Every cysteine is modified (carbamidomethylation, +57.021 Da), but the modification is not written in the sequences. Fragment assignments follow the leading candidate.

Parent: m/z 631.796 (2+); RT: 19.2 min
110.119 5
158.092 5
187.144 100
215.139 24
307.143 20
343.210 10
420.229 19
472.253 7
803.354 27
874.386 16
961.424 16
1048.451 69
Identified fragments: 158.09 -> y1-NH3, 187.14 -> a2, 215.14 -> b2, 343.21 -> y3, 472.25 -> y4, 803.35 -> y7, 874.39 -> y8, 961.42 -> y9, 1048.45 -> y10
Peptide: TLSSATDDEAPR - 99%
Modified residues: none
Formula: C50H83N15O23
Share of listed intensity explained: 86%
Backbone bonds with an ion: 6 of 11
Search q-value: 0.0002
Residues the ladder does not order: T1-L2, T6-D8, A10-R12

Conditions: In terms of species, the sample is from Canis lupus familiaris. Recorded for this sample: strain: MDCK; material: small extracellular vesicles (100,000 g pellet) from conditioned medium; medium: culture medium without fetal bovine serum. Digestion of the proteins employed trypsin. The data come from Q Exactive.